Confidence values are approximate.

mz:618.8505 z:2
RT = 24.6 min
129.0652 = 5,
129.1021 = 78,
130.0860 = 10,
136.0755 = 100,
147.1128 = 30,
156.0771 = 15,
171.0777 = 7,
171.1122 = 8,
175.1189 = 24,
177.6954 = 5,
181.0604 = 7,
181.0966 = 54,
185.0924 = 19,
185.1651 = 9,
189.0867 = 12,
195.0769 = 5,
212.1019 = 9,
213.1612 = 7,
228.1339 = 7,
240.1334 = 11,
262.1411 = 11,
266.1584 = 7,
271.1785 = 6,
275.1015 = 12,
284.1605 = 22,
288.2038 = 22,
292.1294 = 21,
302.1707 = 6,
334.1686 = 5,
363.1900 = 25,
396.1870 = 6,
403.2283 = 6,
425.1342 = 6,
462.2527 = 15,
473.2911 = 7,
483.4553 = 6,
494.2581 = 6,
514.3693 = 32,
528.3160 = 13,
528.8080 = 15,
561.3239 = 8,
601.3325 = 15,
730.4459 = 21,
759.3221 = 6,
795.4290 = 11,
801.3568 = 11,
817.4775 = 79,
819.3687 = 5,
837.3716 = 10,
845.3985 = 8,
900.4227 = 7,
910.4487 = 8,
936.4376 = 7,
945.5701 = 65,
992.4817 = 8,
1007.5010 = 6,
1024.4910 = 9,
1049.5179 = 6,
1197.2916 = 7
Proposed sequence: YQKSTDLLIR (confident)
Calculated monoisotopic mass: 1235.6874 Da
Bond coverage: 6 of 9
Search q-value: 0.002
Measured neutral mass: 1235.686 Da
Order not fixed by the main ion series: Y1-Q2, T5-D6
Fragment matches: 136.08 = imm(Y), 171.08 = internal ST-18, 175.12 = y_1, 189.09 = internal ST, 271.18 = y_2-17, 275.10 = b_2-17, 288.20 = y_2, 292.13 = b_2, 473.29 = y_8^2, 514.37 = y_4, 528.32 = y_9-18^2, 528.81 = y_9-17^2, 730.45 = y_6, 817.48 = y_7, 945.57 = y_8

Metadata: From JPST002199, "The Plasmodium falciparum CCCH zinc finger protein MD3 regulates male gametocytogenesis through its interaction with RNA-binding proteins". Conditions of this sample: organism: Plasmodium falciparum. Digestion was done with trypsin. MS2 fragmentation method: HCD.